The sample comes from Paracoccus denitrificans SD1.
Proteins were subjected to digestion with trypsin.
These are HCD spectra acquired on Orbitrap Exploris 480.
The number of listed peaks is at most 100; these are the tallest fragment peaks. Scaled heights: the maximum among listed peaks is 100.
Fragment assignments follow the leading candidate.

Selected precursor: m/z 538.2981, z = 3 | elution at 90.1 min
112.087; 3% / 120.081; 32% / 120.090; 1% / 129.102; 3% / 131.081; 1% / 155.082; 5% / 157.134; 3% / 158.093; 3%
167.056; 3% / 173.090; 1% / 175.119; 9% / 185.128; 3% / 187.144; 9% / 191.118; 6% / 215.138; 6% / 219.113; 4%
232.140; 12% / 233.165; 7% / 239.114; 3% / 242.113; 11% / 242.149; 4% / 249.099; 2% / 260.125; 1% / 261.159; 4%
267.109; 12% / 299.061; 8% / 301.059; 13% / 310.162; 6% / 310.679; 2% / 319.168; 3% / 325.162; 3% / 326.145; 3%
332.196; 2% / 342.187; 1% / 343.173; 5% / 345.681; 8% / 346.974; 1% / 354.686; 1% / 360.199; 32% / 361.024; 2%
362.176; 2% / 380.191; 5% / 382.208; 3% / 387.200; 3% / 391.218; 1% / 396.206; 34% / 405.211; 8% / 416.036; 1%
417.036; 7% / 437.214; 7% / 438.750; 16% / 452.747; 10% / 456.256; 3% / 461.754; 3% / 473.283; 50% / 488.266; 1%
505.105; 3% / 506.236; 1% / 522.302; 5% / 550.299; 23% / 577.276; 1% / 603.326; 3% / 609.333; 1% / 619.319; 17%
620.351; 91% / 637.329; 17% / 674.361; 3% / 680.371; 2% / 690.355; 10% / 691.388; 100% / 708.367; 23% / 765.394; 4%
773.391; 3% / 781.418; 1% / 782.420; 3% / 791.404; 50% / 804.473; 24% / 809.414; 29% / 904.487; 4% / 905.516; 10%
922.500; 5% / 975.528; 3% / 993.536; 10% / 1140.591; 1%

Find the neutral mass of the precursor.
Evaluating 3 × (m/z − 1.00728) gives 1611.872 Da.

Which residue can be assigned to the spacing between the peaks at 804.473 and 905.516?
They sit 101.043 apart, and that matches threonine (T) (residue mass 101.048).

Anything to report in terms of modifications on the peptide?
No modification to report.

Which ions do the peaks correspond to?
y1+ (175.119) | y2+ (232.140) | y3+ (360.199) | y4+ (473.283) | y5+ (620.351) | y5++ (310.679) | y6+ (691.388) | y7+ (804.473) | y8+ (905.516) | b2+ (267.109) | b3+ (380.191) | b4+ (437.214) | b4++ (219.113) | b5+ (550.299) | b6+ (637.329) | b6++ (319.168) | b7+ (708.367) | b7++ (354.686) | b8+ (809.414) | b8++ (405.211) | b9+ (922.500) | b9++ (461.754) | b10+ (993.536) | y1-NH3+ (158.093) | y3-H2O+ (342.187) | y3-NH3+ (343.173) | y4-NH3+ (456.256) | y5-NH3+ (603.326) | y6-NH3+ (674.361) | b2-H2O+ (249.099) | b6-H2O+ (619.319) | b6-H2O++ (310.162) | b7-H2O+ (690.355) | b7-H2O++ (345.681) | b8-H2O+ (791.404) | b8-H2O++ (396.206) | b9-H2O+ (904.487) | b9-H2O++ (452.747) | b10-H2O+ (975.528) | b10-H2O++ (488.266) | a2+ (239.114) | a5+ (522.302) | a6+ (609.333) | a7+ (680.371) | a8+ (781.418) | int AT-H2O (155.082) | int LA-CO (157.134) | int AT (173.090) | int LA (185.128) | int TL-CO (187.144) | int TL (215.138) | int FL-CO (233.165) | int SAT-H2O (242.113) | int LQ (242.149) | int SAT (260.125) | int FL (261.159) | int LAF (332.196) | immonium R-NH3 (112.087) | immonium F (120.081)

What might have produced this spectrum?
HELGLSATLAFLQGR
Confidence: 99%

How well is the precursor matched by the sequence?
Theory gives m/z 538.2984; the error is then -0.5 ppm.

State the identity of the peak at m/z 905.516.
The peak at m/z 905.516 is assigned to y8+, which represents the last 8 residues (TLAFLQGR), charge 1+.